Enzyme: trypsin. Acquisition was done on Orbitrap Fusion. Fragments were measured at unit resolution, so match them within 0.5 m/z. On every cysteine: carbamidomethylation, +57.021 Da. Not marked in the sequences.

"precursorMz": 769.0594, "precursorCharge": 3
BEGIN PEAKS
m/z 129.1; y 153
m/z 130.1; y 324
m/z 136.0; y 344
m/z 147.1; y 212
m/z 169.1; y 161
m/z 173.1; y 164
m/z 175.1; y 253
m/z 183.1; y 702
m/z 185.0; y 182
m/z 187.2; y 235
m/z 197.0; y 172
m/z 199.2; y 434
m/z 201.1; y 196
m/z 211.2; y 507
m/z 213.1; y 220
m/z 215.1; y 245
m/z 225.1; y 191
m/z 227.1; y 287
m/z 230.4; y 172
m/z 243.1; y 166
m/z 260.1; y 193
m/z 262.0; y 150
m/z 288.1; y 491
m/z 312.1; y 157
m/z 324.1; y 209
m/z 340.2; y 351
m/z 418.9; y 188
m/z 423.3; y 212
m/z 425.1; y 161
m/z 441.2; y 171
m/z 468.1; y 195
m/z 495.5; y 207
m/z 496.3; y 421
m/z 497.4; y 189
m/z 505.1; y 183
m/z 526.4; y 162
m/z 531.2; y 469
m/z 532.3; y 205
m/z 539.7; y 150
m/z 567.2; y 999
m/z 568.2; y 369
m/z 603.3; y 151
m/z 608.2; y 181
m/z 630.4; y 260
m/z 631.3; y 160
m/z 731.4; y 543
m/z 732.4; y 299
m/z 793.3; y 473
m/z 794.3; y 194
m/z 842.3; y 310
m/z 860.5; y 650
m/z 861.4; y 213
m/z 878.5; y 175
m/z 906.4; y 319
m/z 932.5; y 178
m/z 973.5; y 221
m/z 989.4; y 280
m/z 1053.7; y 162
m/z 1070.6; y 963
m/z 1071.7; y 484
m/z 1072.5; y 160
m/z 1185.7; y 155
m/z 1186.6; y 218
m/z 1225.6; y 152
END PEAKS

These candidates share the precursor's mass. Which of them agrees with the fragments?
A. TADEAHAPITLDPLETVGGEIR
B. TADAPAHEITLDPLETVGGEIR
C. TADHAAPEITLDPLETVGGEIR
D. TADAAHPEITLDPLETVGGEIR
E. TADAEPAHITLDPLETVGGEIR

C (TADHAAPEITLDPLETVGGEIR). How many b and y ions match? 12 for A, 12 for B, 16 for C, 13 for D and 13 for E.

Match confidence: firm, 99%
Fragment annotation: 173.1 b2, 175.1 y1, 213.1 b4++, 260.1 a3, 288.1 b3 or y2, 425.1 b4, 496.3 b5, 497.4 b5 M+1, 531.2 y5, 532.3 y5 M+1, 567.2 b6, 568.2 b6 M+1, 630.4 y6, 731.4 y7, 732.4 y7 M+1, 793.3 b8, 794.3 b8 M+1, 860.5 y8, 861.4 y8 M+1, 906.4 b9, 973.5 y9, 989.4 b10-H2O, 1070.6 y10, 1071.7 y10 M+1, 1185.7 y11